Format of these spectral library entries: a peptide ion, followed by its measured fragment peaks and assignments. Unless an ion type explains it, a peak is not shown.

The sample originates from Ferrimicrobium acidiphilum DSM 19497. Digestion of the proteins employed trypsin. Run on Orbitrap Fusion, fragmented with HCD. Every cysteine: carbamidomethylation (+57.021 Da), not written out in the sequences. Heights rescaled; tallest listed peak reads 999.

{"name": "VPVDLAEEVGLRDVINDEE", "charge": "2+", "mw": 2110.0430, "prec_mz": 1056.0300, "mass": [506.177,524.316,853.432,917.986,952.509,982.512,983.008,989.462,1006.495,1047.527,1084.547,1159.562,1393.727,1492.819,1516.720,1587.759,1605.891,1815.855], "i": [317,246,335,387,234,404,691,347,346,664,223,999,220,387,584,364,651,394], "assignment": ["y4","b5","b8","b17 2+","b9","b18 2+","b18 2+ isotope","y8","y18 2+","precursor-NH3 2+","y9-H2O","y10","b13","b14","y13","y14","b15","y16"]}
Chance of being right: 99%

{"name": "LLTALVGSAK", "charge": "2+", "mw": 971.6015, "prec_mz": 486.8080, "mass": [129.101,145.096,155.081,173.092,199.180,215.140,218.151,227.175,286.176,305.183,328.224,362.203,364.717,381.250,399.261,421.260,461.273,477.803,574.356,645.393,728.438,746.441,841.516,842.513,859.522], "i": [24,14,13,30,472,23,18,196,35,32,26,104,40,35,20,85,116,166,193,177,23,999,21,22,120], "assignment": ["y1-H2O","internal TA-CO","internal TA-H2O","internal TA","a2","internal LT","y2","b2","internal LTA","y3","b3","y4","y8-H2O 2+","b4-H2O","b4","y9-H2O 2+","y5","precursor-H2O 2+","y6","y7","y8-H2O","y8","y9-H2O","y9-H2O isotope","y9"]}
Chance of being right: 99%

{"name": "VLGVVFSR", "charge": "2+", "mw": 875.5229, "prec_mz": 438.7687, "mass": [185.165,213.159,409.221,508.291,664.382,777.464], "i": [347,84,109,224,999,122], "assignment": ["a2","b2","y3","y4","y6","y7"]}
Chance of being right: 98%